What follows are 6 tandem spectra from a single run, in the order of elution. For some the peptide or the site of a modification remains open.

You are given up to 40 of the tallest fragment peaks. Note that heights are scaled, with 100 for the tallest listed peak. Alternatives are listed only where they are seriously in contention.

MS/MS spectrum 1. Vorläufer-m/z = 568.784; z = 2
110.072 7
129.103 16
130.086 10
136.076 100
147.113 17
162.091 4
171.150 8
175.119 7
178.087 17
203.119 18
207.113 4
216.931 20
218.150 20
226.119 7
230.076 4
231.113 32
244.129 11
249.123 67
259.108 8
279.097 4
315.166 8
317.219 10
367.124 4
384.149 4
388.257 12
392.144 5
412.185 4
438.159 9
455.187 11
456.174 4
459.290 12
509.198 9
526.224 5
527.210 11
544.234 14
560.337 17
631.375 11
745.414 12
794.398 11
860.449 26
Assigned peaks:
* 147.113 = y1
* 218.150 = y2
* 317.219 = y3
* 388.257 = y4
* 459.290 = y5
* 560.337 = y6
* 631.375 = y7
* 745.414 = y8
* 860.449 = y9
* 392.144 = b3
* 129.103 = y1-H2O
* 130.086 = y1-NH3
* 259.108 = b2-H2O
* 249.123 = a2
* 226.119 = int. ATA-H2O
* 230.076 = int. DN
* 244.129 = int. ATA
* 279.097 = int. YD
* 315.166 = int. ATAA
* 136.076 = immonium Y
Sequence: (ac)-AYDNATAAVAK (fairly confident, 85%); or anything else (doubtful, 15%)

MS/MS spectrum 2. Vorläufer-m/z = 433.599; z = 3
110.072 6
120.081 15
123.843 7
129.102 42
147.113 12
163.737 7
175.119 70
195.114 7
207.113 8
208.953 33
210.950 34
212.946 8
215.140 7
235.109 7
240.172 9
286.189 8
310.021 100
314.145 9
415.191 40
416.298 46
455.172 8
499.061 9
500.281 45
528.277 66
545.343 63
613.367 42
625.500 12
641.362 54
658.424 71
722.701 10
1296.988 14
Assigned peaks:
* 175.119 = y1
* 416.298 = y3
* 545.343 = y4
* 658.424 = y5
* 314.145 = b2
* 415.191 = b3
* 528.277 = b4
* 641.362 = b5
* 286.189 = y2-NH3
* 500.281 = a4
* 613.367 = a5
* 215.140 = int. TL
Sequence: (ac)-RDTLLLELKR (leaning, 80%); or anything else (doubtful, 20%)

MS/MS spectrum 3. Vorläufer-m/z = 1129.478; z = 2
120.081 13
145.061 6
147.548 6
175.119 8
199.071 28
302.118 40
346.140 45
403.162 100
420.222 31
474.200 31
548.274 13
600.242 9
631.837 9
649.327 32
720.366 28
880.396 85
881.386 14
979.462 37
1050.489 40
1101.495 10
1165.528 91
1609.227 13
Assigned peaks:
* 175.119 = y1
* 420.222 = y4
* 548.274 = y5
* 649.327 = y6
* 720.366 = y7
* 880.396 = y8
* 979.462 = y9
* 1050.489 = y10
* 1165.528 = y11
* 199.071 = b2
* 346.140 = b3
* 403.162 = b4
* 474.200 = b5
* 600.242 = b7-H2O
* 145.061 = int. SG
* 120.081 = immonium F
Sequence: (+26)-DGFGASGSC(cam)EVDAVC(cam)ATQSGTR (fairly confident, 90%)

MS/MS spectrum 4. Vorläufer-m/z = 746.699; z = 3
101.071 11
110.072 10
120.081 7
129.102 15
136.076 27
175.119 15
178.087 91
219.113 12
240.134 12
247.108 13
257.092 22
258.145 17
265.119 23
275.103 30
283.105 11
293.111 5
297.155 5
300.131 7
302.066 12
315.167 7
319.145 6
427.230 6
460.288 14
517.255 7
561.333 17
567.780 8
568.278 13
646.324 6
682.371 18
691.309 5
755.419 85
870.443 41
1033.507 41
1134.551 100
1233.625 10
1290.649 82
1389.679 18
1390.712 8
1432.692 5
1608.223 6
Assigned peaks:
* 175.119 = y1
* 460.288 = y4
* 561.333 = y5
* 755.419 = y7
* 870.443 = y8
* 1033.507 = y9
* 517.255 = y9++
* 1134.551 = y10
* 567.780 = y10++
* 1233.625 = y11
* 1290.649 = y12
* 293.111 = b2
* 691.309 = b6
* 275.103 = b2-H2O
* 178.087 = a1
* 265.119 = a2
* 240.134 = int. VSA-H2O
* 258.145 = int. VSA
* 300.131 = int. QGN
* 315.167 = int. SAVG
* 101.071 = immonium Q
* 110.072 = immonium H
* 136.076 = immonium Y
Sequence: (ac)-YSQGNVSAVGVTYDGHTALTR (fairly confident, 90%)

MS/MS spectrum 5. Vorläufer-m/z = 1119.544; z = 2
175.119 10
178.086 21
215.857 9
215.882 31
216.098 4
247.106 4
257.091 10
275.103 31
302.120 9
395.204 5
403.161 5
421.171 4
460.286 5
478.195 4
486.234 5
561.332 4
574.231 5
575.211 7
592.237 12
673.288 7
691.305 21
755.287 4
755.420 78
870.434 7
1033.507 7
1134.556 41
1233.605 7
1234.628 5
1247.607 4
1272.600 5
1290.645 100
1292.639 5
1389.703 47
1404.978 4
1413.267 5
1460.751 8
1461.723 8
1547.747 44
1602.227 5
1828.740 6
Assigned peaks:
* 175.119 = y1
* 460.286 = y4
* 561.332 = y5
* 755.420 = y7
* 870.434 = y8
* 1033.507 = y9
* 1134.556 = y10
* 1233.605 = y11
* 1290.645 = y12
* 1389.703 = y13
* 1460.751 = y14
* 421.171 = b3
* 478.195 = b4
* 592.237 = b5
* 691.305 = b6
* 275.103 = b2-H2O
* 403.161 = b3-H2O
* 574.231 = b5-H2O
* 575.211 = b5-NH3
* 673.288 = b6-H2O
* 178.086 = a1
* 216.098 = int. SQ
Sequence: (ac)-YSQGNVSAVGVTYDGHTALTR (fairly confident, 85%); or anything else (doubtful, 15%)

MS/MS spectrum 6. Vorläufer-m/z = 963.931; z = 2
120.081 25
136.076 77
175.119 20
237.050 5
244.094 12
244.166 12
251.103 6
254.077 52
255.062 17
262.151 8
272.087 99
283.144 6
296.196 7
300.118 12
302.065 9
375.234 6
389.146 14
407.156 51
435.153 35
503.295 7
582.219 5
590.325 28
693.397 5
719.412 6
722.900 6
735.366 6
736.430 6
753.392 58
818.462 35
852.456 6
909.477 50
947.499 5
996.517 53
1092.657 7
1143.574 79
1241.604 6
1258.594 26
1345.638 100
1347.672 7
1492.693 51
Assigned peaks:
* 175.119 = y1
* 262.151 = y2
* 375.234 = y3
* 503.295 = y4
* 590.325 = y5
* 753.392 = y6
* 852.456 = y7
* 909.477 = y8
* 996.517 = y9
* 1143.574 = y10
* 1258.594 = y11
* 1345.638 = y12
* 1492.693 = y13
* 272.087 = b2
* 435.153 = b3
* 582.219 = b4
* 254.077 = b2-H2O
* 255.062 = b2-NH3
* 244.094 = a2
* 407.156 = a3
* 251.103 = int. YS
* 120.081 = immonium F
* 136.076 = immonium Y
Sequence: (ac)-NDYFSDFSGVYSQISR (fairly confident, 85%); or anything else (doubtful, 15%)

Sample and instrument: The protease used was trypsin. Run on Q Exactive.